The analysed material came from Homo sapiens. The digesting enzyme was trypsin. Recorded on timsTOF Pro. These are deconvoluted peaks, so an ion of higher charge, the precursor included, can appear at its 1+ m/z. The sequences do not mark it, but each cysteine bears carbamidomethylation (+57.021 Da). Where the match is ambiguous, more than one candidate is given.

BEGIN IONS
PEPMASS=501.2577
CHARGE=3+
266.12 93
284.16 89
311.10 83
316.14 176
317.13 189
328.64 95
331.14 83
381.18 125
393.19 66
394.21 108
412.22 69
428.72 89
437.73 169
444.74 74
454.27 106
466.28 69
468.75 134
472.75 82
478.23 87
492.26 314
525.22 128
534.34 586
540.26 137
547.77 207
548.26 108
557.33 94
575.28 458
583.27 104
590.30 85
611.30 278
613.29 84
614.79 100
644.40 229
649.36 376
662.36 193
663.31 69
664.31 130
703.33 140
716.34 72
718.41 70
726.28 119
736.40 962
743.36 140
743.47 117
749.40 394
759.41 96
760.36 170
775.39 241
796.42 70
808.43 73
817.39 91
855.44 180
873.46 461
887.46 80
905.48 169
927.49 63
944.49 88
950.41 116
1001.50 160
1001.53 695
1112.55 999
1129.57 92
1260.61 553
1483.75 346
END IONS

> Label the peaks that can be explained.
534.34 = y4; 649.36 = y5; 736.40 = y6; 873.46 = y7; 944.49 = y8; 472.75 = y8 2+; 1001.50 = y9; 1129.57 = y10; 1260.61 = y11; 614.79 = b11 2+; 855.44 = y7-H2O; 428.72 = y7-NH3 2+; 492.26 = y9-H2O 2+; 1112.55 = y10-NH3; 540.26 = b5-H2O; 611.30 = b6-H2O; 950.41 = b9-H2O; 266.12 = int(GAH)

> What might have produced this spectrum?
{"QIMQGAHSDFIVR": 0.99}

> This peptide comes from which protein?
cGMP-dependent protein kinase 1 (PRKG1, Q13976), residues 411 to 423.

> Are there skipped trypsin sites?
Zero missed sites.

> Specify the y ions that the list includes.
y4, y5, y6, y7, y8, y9, y10 and y11.